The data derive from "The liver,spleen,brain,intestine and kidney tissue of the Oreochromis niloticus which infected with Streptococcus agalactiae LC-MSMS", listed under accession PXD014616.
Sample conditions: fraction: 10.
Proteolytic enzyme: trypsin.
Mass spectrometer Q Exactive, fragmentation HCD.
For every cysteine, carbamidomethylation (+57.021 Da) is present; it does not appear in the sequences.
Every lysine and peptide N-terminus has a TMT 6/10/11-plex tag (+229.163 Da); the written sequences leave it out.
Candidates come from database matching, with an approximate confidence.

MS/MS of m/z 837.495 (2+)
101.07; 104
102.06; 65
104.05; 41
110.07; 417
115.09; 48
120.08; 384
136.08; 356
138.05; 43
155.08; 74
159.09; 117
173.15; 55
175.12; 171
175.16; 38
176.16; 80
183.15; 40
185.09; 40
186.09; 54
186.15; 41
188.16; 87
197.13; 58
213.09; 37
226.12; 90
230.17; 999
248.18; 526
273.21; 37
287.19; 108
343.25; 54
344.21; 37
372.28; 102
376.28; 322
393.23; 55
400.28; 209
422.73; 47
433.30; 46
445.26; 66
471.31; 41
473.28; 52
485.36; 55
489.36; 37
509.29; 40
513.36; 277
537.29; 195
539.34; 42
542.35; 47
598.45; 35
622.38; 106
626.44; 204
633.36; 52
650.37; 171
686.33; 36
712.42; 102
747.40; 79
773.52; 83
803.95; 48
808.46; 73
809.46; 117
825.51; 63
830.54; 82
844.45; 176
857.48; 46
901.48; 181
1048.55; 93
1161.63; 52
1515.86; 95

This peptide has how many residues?
Its length is 12 residues.

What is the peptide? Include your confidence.
GILLFGPPGCGK
Match confidence: confident
Not ruled out: none close

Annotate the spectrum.
imm F (120.08), tag ion (230.17), b(1)+ (287.19), a(2)+ (372.28), y(1)+ (376.28), b(2)+ (400.28), y(6)++ (422.73), y(2)+ (433.30), a(3)+ (485.36), b(3)+ (513.36), a(4)+ (598.45), b(4)+ (626.44), y(5)+ (747.40), b(5)+ (773.52), b(6)+ (830.54), y(6)+ (844.45), y(7)+ (901.48), y(8)+ (1048.55), y(9)+ (1161.63)